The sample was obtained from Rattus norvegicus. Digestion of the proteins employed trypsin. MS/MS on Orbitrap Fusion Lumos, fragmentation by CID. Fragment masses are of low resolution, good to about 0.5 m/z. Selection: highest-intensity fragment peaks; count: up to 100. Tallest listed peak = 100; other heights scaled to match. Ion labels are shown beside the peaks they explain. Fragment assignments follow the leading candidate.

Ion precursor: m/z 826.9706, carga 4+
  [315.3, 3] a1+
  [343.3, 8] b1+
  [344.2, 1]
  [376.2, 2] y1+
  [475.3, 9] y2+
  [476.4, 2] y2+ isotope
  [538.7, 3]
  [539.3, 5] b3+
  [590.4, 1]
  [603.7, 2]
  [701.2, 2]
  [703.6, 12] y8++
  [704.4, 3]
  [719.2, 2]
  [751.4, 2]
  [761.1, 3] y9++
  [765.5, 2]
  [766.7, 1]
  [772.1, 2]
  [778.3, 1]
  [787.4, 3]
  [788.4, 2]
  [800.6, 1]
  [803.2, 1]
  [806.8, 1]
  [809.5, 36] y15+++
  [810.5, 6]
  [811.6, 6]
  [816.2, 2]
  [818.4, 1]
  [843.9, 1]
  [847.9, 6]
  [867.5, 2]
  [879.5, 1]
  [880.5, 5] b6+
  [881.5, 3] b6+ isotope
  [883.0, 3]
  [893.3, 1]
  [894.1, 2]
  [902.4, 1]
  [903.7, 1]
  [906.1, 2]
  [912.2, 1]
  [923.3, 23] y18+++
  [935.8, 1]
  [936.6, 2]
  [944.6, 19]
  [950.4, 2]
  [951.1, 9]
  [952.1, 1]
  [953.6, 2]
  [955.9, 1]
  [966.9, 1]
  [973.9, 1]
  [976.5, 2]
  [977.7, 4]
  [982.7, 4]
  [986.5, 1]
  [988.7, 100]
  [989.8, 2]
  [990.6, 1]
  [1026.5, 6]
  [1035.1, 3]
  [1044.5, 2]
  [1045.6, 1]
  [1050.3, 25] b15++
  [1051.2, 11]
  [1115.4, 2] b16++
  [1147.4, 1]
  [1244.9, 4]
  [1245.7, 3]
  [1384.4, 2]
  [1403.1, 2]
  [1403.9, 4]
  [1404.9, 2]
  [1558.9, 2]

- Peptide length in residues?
  Length: 21 residues.

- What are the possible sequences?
  (tmt)-IPVPEDK(tmt)YTALVDAEEK(tmt)EDVK(tmt)
Reliability: 0.99

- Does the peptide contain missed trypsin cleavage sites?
  The missed-cleavage count is 2, with no cut after K7 and K17.

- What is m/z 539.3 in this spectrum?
  The signal at m/z 539.3 is annotated b3+: the first 3 residues (IPV), charge 1+.

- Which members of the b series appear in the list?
  b1, b3, b6, b15 and b16.

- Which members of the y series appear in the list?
  y1, y2, y8, y9, y15 and y18.